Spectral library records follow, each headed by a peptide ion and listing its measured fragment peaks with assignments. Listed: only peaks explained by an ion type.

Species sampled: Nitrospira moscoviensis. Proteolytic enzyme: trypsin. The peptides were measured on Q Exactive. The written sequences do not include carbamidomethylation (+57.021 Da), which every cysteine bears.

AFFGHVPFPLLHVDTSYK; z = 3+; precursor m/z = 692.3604
147.112, 56 = y1; 191.117, 76 = a2; 219.111, 26 = b2;
294.154, 33 = int(GHV); 310.174, 28 = y2; 342.153, 56 = int(FGH);
391.207, 31 = int(GHVP); 425.208, 35 = y7^2; 441.224, 26 = int(FGHV);
455.265, 16 = int(PFPL); 461.286, 16 = int(PLLH); 498.255, 38 = y4;
532.265, 43 = a5; 560.258, 50 = b5; 586.818, 34 = y10^2;
613.281, 40 = y5; 631.338, 57 = a6; 659.329, 100 = b6;
712.349, 42 = y6; 789.408, 15 = b14^2; 849.404, 59 = y7;
962.494, 32 = y8; 1172.624, 31 = y10; 1226.668, 16 = b11
Match confidence: secure

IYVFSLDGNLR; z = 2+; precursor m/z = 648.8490
120.080, 21 = imm(F); 136.075, 59 = imm(Y); 175.118, 21 = y1;
228.131, 4 = int(NL); 235.107, 5 = int(FS); 235.143, 8 = int(YV-CO);
249.158, 100 = a2; 263.139, 7 = int(YV); 271.176, 4 = y2-NH3;
277.153, 98 = b2; 287.096, 5 = int(DGN); 376.219, 10 = b3;
402.241, 3 = y3; 459.265, 55 = y4; 574.293, 15 = y5;
687.367, 13 = y6; 774.406, 47 = y7; 921.473, 60 = y8;
1020.543, 44 = y9
Match confidence: secure

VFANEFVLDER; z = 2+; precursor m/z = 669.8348
102.055, 6 = imm(E); 112.087, 3 = imm(R-NH3); 120.080, 100 = imm(F);
158.091, 3 = y1-NH3; 175.118, 28 = y1; 186.086, 10 = int(AN);
191.117, 6 = int(FA-CO); 201.122, 9 = int(LD-CO); 216.098, 3 = int(NE-CO);
219.112, 7 = int(FA); 219.148, 86 = a2; 226.082, 4 = int(NE-H2O);
229.116, 3 = int(LD); 244.092, 7 = int(NE); 247.143, 52 = b2;
286.149, 3 = y2-H2O; 304.160, 88 = y2; 315.129, 7 = int(ANE);
318.179, 6 = b3; 333.153, 4 = int(FAN); 419.186, 8 = y3;
462.192, 5 = int(FANE); 515.239, 3 = y4-NH3; 532.270, 14 = y4;
544.236, 4 = b5-NH3; 631.337, 17 = y5; 778.404, 33 = y6;
889.443, 3 = y7-H2O; 907.445, 14 = y7; 1004.461, 5 = y8-NH3;
1021.483, 18 = y8; 1092.525, 34 = y9
Match confidence: secure